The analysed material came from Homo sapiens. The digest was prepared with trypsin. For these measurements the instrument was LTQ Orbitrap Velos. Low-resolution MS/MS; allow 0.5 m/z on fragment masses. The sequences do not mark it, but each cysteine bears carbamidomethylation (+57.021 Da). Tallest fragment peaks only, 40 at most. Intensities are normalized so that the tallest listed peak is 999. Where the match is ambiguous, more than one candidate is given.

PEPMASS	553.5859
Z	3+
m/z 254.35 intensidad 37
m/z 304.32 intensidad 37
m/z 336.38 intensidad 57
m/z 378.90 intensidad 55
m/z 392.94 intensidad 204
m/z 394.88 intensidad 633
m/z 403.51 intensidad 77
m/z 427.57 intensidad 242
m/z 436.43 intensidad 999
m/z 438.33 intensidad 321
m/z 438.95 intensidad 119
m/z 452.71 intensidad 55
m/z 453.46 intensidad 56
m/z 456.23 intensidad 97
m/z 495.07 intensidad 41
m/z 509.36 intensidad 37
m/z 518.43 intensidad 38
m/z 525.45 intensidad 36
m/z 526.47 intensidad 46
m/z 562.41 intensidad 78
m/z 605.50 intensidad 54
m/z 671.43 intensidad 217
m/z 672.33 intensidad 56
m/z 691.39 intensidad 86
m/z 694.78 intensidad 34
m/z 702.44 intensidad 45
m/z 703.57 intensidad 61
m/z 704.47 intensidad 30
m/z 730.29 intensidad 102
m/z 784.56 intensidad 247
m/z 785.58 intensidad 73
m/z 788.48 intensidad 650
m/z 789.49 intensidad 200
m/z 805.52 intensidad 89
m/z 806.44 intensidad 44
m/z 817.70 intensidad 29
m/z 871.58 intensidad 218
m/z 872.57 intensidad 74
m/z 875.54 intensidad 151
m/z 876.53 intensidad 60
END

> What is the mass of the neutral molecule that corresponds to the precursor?
Mass (neutral) 1657.736 Da, computed as (m/z − 1.00728) × 3.

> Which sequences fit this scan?
RPCEQISPEEEER, 99%

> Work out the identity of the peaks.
[(304.32, "y2"), (562.41, "y4"), (691.39, "y5"), (788.48, "y6"), (394.88, "y6++"), (875.54, "y7"), (438.33, "y7++"), (495.07, "y8++"), (703.57, "y11++"), (254.35, "b2"), (671.43, "b5"), (336.38, "b5++"), (784.56, "b6"), (392.94, "b6++"), (871.58, "b7"), (436.43, "b7++"), (525.45, "b4-H2O"), (427.57, "b7-H2O++"), (672.33, "b5 M+1"), (785.58, "b6 M+1"), (789.49, "y6 M+1"), (872.57, "b7 M+1"), (876.53, "y7 M+1")]